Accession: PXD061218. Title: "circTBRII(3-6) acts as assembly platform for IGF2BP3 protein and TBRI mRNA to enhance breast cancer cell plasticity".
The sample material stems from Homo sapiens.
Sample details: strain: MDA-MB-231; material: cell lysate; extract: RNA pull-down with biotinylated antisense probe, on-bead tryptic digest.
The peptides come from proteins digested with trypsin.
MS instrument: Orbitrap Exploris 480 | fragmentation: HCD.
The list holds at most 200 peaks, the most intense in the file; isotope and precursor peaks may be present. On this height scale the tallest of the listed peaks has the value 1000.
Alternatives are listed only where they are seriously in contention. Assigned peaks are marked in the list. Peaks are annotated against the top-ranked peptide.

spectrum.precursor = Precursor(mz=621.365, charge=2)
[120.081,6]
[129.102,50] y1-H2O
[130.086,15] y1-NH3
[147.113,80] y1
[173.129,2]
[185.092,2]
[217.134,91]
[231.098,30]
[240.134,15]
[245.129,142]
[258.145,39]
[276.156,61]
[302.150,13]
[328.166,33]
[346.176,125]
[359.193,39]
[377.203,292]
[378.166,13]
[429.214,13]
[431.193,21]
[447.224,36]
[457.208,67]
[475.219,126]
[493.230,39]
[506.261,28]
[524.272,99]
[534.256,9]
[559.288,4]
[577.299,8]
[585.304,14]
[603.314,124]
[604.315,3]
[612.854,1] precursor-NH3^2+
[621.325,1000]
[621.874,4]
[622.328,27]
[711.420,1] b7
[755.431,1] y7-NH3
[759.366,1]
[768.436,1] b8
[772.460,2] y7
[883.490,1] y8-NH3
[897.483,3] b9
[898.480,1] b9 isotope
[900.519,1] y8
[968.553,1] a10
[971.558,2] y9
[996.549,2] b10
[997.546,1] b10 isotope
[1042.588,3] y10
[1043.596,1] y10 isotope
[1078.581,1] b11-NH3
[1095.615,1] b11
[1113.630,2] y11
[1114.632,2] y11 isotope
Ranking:
1. KAAAQQLGEVVK - 0.90
Modified residues: none
Molecular formula: C54H96N16O17
Backbone bonds with an ion: 10 of 11
Protein match: TATA-binding protein-associated factor 172 (BTAF1, O14981)
Protein positions: 23-34
Species: Homo sapiens
Observed mass: 1240.715 Da